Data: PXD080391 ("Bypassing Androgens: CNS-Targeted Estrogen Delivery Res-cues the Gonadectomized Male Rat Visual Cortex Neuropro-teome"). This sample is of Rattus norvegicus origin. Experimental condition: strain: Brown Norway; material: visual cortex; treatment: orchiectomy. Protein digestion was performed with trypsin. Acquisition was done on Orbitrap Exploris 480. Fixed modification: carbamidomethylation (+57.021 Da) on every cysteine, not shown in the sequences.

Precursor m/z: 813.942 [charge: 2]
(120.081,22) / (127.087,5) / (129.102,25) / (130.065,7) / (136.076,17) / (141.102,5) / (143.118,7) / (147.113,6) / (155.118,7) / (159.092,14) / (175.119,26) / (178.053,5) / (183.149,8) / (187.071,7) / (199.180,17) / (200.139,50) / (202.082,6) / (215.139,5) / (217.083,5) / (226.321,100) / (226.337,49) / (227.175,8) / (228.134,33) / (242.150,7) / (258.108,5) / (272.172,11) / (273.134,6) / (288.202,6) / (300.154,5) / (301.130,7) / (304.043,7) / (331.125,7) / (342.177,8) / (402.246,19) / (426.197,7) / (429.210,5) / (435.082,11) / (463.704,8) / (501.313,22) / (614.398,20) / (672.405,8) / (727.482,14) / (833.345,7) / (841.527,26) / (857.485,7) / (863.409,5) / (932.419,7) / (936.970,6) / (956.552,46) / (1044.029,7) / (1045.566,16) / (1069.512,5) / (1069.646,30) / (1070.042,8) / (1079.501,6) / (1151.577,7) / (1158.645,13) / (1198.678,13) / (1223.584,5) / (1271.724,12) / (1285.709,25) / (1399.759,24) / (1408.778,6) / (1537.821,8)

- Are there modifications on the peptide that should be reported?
  No, none.

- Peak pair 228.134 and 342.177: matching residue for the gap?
  Observed 114.043, residue mass 114.043, matched to asparagine (N).

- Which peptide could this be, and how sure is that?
  NLNSEIDNILVNLR (99%)

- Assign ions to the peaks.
  a2 (200.139); y8 (956.552); b2 (228.134); y9 (1069.646); y1 (175.119); y7 (841.527); y11 (1285.709); y12 (1399.759); y4 (501.313); y5 (614.398); y3 (402.246); int. IL-CO (199.180); y6 (727.482); y10 (1198.678); b3 (342.177); int. IL (227.175); int. NSE (331.125); y2 (288.202); int. NS (202.082); int. SE (217.083); b4 (429.210)

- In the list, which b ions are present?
  b2, b3 and b4.

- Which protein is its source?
  Trifunctional enzyme subunit alpha, mitochondrial (Hadha, Q64428), residues 647 to 660.

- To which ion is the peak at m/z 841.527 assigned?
  That's y7 at m/z 841.527, in other words the last 7 residues (NILVNLR), charge 1+.

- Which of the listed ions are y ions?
  y1, y2, y3, y4, y5, y6, y7, y8, y9, y10, y11 and y12.